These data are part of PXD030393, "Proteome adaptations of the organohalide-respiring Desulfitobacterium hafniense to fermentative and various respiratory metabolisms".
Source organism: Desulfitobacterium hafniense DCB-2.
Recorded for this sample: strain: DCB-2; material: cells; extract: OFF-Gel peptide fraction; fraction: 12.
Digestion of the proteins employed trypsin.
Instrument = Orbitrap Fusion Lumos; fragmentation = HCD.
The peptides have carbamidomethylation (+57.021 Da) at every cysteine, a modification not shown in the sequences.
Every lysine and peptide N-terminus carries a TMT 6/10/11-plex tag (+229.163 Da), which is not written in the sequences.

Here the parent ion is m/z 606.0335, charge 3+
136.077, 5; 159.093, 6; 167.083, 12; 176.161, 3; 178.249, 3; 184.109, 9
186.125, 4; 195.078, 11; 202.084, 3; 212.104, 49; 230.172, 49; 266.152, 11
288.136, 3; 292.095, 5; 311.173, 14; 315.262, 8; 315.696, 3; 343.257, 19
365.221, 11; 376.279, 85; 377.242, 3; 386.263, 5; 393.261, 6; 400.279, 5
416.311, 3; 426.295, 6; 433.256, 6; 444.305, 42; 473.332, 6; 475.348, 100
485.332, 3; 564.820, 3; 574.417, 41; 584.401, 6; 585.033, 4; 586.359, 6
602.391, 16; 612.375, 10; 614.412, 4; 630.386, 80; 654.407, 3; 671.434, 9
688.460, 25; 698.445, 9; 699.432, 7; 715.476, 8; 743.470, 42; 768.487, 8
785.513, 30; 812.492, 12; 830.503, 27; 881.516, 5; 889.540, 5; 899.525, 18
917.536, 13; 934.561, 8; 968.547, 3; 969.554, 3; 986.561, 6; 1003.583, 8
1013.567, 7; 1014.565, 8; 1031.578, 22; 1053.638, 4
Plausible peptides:
- LTWISSNPNVVK (0.99)
Theoretical neutral mass: 1815.0660 Da | Bond coverage: 11 of 11 | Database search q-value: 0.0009 | Taxon: Desulfitobacterium hafniense | Observed mass: 1815.079 Da | Termini: one end was not made by the enzyme
Assigned peaks: imm(W) = 159.09, internal NP-CO = 184.11, internal SN = 202.08, internal NP = 212.10, cleaved tag = 230.17, internal TW = 288.14, internal PNV = 311.17, a1 = 315.26, b1 = 343.26, y1 = 376.28, y5 2+ = 393.26, a2 = 416.31, b2-H2O = 426.30, b2 = 444.31, y2 = 475.35, y3 = 574.42, a3 = 602.39, b3-H2O = 612.38, b3 = 630.39, y4-NH3 = 671.43, y4 = 688.46, a4 = 715.48, b4 = 743.47, y5-NH3 = 768.49, y5 = 785.51, b5-H2O = 812.49, b5 = 830.50, a6 = 889.54, b6-H2O = 899.53, b6 = 917.54, a7 = 1003.58, b7-H2O = 1013.57, b7-H2O iso1 = 1014.57, b7 = 1031.58